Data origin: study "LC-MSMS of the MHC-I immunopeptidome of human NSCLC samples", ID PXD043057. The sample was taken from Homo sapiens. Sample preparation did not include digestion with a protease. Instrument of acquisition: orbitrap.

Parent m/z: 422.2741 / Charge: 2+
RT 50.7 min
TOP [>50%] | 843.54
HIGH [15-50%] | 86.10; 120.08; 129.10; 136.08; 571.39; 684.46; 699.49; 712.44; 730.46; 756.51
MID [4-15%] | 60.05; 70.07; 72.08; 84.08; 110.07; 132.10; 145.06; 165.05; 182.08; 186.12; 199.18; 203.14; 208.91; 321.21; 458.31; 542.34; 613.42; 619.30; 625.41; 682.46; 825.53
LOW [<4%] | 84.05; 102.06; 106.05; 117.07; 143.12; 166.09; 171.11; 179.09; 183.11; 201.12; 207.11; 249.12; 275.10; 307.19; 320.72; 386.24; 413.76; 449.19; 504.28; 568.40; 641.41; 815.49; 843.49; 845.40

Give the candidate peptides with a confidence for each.
SGKLRVAL
Match probability: 99%
Next best: -

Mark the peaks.
132.10 [y1 +L], 203.14 [y2 +A], 458.31 [y4 +RV], 571.39 [y5 +L], 699.49 [y6 +K], 756.51 [y7 +G], 145.06 [b2 +SG], 386.24 [b4 +KL], 542.34 [b5 +R], 641.41 [b6 +V], 321.21 [b6^2], 712.44 [b7 +A], 682.46 [y6-NH3], 60.05 [a1], 117.07 [a2], 684.46 [a7], 413.76 [prec-NH3^2], 843.54 [prec], 143.12 [int VA-CO], 171.11 [int VA], 186.12 [int GK], 72.08 [imm. V], 84.08 [imm. K-NH3], 86.10 [imm. L/I]

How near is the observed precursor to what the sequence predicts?
A theoretical m/z of 422.2742 puts the error at -0.2 ppm.

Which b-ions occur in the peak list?
b2, b4, b5, b6 and b7.